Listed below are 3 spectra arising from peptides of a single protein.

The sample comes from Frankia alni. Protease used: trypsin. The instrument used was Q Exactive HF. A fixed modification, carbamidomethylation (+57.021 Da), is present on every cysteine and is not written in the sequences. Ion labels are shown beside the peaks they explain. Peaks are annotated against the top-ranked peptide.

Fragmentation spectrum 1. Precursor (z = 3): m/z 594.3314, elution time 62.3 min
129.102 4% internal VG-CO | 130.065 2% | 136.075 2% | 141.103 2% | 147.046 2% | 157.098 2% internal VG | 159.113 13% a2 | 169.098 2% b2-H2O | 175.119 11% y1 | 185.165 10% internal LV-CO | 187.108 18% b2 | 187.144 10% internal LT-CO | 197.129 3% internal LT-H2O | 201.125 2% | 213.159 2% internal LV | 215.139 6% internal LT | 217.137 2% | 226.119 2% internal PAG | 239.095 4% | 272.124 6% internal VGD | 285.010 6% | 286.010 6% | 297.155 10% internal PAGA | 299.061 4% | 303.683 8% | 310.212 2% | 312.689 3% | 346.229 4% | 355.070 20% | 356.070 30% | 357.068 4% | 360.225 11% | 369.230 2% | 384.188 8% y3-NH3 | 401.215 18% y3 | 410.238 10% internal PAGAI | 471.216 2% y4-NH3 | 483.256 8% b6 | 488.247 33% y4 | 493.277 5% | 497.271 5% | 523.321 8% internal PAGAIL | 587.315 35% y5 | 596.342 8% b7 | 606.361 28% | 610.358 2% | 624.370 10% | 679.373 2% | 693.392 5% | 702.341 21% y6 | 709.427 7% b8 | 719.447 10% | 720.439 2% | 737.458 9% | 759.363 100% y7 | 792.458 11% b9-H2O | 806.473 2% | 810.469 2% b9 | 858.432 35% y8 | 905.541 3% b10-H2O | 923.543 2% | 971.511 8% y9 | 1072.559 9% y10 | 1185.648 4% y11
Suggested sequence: VSPAGAILTLVGDVSPER (confidence 99%)

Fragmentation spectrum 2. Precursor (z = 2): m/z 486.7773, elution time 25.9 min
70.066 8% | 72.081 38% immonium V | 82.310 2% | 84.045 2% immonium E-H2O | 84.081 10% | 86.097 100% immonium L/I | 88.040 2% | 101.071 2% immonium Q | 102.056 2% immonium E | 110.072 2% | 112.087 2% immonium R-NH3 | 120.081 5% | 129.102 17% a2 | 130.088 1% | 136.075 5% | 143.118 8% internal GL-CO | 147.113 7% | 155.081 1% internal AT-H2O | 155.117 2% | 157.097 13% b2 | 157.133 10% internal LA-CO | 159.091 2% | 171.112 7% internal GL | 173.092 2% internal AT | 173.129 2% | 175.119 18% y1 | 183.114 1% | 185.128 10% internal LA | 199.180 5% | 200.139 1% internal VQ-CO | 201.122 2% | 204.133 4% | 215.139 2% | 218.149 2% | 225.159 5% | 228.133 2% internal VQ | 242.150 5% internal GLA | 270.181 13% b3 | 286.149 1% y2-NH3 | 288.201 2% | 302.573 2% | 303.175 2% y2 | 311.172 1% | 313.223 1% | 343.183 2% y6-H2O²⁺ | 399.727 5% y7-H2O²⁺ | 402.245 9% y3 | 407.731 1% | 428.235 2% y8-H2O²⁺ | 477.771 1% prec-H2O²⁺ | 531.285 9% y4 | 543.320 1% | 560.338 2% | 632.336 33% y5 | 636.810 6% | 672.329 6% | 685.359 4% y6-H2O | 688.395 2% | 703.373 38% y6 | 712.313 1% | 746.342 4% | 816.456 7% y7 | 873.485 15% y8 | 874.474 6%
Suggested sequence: VGLATEVQR (confidence 99%)

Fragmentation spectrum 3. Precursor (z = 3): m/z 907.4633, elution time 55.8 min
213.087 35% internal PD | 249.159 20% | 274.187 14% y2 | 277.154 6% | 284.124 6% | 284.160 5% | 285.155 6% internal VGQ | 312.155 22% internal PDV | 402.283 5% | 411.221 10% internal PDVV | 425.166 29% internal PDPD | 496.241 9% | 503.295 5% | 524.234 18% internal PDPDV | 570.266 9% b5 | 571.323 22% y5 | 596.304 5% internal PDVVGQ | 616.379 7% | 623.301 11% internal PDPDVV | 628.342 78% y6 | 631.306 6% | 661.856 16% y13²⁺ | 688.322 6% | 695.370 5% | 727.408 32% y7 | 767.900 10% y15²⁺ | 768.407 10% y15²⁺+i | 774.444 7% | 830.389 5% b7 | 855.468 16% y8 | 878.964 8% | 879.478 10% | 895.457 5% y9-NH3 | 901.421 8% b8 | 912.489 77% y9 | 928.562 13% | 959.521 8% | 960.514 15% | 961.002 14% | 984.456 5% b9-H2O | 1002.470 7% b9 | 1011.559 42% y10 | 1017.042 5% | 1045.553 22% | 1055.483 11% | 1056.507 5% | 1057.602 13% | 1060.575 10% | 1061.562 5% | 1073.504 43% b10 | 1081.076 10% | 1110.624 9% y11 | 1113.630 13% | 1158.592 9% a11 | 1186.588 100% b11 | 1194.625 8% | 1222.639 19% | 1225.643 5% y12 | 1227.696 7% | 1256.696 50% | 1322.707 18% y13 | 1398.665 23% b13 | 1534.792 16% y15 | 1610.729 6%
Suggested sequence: LFGDHPYATAIPDPDVVGQVGPAEVR (confidence 99%)

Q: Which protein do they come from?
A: Uncharacterized protein (FRAAL6041, Q0RD09).

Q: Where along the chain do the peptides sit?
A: VGLATEVQR (74-82), LFGDHPYATAIPDPDVVGQVGPAEVR (158-183), VSPAGAILTLVGDVSPER (190-207).

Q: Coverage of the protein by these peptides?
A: 53 of 434 residues covered (12%).